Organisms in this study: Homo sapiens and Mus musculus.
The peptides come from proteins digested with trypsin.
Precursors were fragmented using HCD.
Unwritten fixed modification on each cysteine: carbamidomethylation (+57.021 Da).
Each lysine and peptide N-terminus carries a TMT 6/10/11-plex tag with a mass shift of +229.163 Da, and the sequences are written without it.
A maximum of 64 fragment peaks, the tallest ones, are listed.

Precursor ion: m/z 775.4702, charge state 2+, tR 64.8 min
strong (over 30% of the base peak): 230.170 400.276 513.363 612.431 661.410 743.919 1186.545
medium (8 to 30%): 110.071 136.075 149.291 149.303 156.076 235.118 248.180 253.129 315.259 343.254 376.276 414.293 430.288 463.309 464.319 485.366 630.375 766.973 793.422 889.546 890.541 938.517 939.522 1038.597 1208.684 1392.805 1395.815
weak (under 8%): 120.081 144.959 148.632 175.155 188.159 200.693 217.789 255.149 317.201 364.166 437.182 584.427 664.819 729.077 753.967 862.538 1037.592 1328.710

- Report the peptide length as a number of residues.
  The peptide has 10 residues.

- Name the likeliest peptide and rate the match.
  1) LGIVYNPTSK, 99%

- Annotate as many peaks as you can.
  {"136.08": "immonium Y", "230.17": "cleaved tag", "315.26": "a(1)", "343.25": "b(1)", "376.28": "y(1)", "400.28": "b(2)", "463.31": "y(2)", "485.37": "a(3)", "513.36": "b(3)", "612.43": "b(4)", "661.41": "y(4)", "889.55": "b(6)", "938.52": "y(6)", "939.52": "y(6) 13C", "1037.59": "y(7)"}

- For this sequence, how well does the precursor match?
  Against the calculated m/z of 775.4713, the error is -1.5 ppm.

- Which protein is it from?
  UDP-glucose:glycoprotein glucosyltransferase 1 (Uggt2, E9Q4X2, Mus musculus), residues 762 to 771.